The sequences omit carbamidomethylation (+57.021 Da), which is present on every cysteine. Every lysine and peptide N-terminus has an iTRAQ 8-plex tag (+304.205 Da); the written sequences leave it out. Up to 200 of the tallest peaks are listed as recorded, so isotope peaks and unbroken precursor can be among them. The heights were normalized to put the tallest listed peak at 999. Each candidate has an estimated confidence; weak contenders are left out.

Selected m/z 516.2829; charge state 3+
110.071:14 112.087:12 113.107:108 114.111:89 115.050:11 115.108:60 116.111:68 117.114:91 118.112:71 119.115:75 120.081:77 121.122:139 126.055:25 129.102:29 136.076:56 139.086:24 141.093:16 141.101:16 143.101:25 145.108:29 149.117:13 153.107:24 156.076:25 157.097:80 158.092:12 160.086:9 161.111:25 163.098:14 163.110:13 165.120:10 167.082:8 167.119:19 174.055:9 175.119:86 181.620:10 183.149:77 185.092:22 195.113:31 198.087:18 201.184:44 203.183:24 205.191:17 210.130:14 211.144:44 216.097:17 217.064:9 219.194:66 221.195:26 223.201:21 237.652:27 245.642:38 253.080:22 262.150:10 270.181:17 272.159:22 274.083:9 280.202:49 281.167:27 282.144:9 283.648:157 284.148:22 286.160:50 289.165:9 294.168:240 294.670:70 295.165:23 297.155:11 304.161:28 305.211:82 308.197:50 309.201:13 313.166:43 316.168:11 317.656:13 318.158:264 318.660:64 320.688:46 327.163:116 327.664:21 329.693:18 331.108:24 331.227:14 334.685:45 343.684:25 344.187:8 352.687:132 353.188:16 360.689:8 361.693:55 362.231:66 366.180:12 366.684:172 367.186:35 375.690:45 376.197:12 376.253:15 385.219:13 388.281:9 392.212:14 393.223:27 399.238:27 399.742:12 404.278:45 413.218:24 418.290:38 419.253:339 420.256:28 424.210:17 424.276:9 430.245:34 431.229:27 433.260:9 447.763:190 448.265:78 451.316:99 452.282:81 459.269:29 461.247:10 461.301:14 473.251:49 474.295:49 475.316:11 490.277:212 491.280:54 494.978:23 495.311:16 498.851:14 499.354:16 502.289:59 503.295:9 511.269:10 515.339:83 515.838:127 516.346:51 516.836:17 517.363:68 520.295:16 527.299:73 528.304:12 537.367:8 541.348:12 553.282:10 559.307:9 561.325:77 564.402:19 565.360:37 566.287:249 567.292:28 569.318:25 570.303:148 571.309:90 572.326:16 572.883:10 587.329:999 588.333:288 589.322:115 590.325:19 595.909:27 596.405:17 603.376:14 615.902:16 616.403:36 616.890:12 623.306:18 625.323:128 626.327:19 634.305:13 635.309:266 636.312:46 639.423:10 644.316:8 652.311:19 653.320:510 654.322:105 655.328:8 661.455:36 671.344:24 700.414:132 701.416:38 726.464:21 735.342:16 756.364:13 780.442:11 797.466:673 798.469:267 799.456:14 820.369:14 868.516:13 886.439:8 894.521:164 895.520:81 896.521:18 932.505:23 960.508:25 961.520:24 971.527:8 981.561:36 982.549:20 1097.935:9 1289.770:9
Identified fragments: 175.119 -> y1, 393.223 -> y3, 490.277 -> y4, 245.642 -> y4++, 587.329 -> y5, 294.168 -> y5++, 700.414 -> y6, 797.466 -> y7, 399.238 -> y7++, 894.521 -> y8, 447.763 -> y8++, 981.561 -> y9, 362.231 -> b1, 419.253 -> b2, 566.287 -> b3, 653.320 -> b4, 960.508 -> b7, 158.092 -> y1-NH3, 376.197 -> y3-NH3, 473.251 -> y4-NH3, 570.303 -> y5-NH3, 780.442 -> y7-NH3, 502.289 -> b3-CH4SO, 589.322 -> b4-CH4SO, 635.309 -> b4-H2O, 625.323 -> a4, 157.097 -> int SP-CO, 167.082 -> int SP-H2O, 167.119 -> int PP-CO, 183.149 -> int PL-CO, 185.092 -> int SP, 195.113 -> int PP, 211.144 -> int PL, 282.144 -> int SPP, 308.197 -> int PPL, 316.168 -> int PFA, 413.218 -> int PPFA, 112.087 -> imm(R-NH3), 305.211 -> intact tag, 113.107 -> reporter ion, 114.111 -> reporter ion, 115.108 -> reporter ion, 116.111 -> reporter ion, 117.114 -> reporter ion, 118.112 -> reporter ion, 119.115 -> reporter ion, 121.122 -> reporter ion, 294.670 -> y5++ isotope, 309.201 -> int PPL isotope, 399.742 -> y7++ isotope, 420.256 -> b2 isotope, 448.265 -> y8++ isotope, 491.280 -> y4 isotope, 503.295 -> b3-CH4SO isotope, 567.292 -> b3 isotope, 571.309 -> y5-NH3 isotope, 588.333 -> y5 isotope, 590.325 -> b4-CH4SO isotope, 626.327 -> a4 isotope, 636.312 -> b4-H2O isotope, 654.322 -> b4 isotope, 655.328 -> b4 2nd isotope, 701.416 -> y6 isotope, 798.469 -> y7 isotope, 895.520 -> y8 isotope, 896.521 -> y8 2nd isotope, 961.520 -> b7 isotope
Assignment: GGM[Oxidation]SPPLPPFAR
ID confidence: 99%
Mods: oxidation on M3 | Calculated monoisotopic mass: 1545.8280 Da | Precursor mass error: -0.8 ppm | Share of listed intensity explained: 64% | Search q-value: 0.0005 | Organism: Phaeodactylum tricornutum | Stretches of unproven order: F10-A11

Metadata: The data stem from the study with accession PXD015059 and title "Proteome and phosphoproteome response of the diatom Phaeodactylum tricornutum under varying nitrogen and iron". Sample: Phaeodactylum tricornutum. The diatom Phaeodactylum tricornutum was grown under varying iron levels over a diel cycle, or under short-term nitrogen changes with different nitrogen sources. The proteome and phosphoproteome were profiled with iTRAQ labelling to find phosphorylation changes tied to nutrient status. Recorded for this sample: material: cells. Proteolysis: trypsin. Mass spectrometer used: LTQ Orbitrap Velos.